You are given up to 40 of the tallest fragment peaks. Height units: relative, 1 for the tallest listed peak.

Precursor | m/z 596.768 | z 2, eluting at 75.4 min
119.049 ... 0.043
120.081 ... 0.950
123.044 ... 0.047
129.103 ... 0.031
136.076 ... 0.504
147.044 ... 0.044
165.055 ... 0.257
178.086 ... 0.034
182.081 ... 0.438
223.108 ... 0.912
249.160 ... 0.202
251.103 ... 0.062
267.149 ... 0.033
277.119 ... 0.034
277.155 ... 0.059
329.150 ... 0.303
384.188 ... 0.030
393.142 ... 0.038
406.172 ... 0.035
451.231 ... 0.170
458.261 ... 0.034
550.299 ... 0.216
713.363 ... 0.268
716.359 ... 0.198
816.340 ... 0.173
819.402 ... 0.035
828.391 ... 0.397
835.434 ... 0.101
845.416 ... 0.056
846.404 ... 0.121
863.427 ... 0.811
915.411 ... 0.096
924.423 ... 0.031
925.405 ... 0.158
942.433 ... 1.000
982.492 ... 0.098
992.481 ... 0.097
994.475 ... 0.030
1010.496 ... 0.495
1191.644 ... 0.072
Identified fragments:
m/z 451.231: y3
m/z 550.299: y4
m/z 713.363: y5
m/z 828.391: y6
m/z 942.433: y7
m/z 251.103: b2
m/z 277.119: y2-H2O
m/z 924.423: y7-H2O
m/z 925.405: y7-NH3
m/z 223.108: a2
m/z 393.142: int. YND
m/z 120.081: immonium F
m/z 136.076: immonium Y
Peptide: SYNDYVREF (very strong, 99%)
Calculated monoisotopic mass: 1191.5197 Da | Intensity explained: 54% | Measured neutral mass: 1191.521 Da | Residues the ladder does not order: S1-Y2, R7-F9

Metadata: Sample: Homo sapiens. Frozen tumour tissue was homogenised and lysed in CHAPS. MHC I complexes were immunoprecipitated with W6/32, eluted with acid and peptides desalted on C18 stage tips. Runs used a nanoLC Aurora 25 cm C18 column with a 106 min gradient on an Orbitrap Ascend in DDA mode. The sample: material: primary tumor tissue (large intestine); clinical group: mucinous adenocarcinoma; extract: HLA class I peptides (W6/32 immunoprecipitation). The spectra come from peptides that were not subjected to protease digestion. The experiment used Orbitrap Ascend as its mass spectrometer.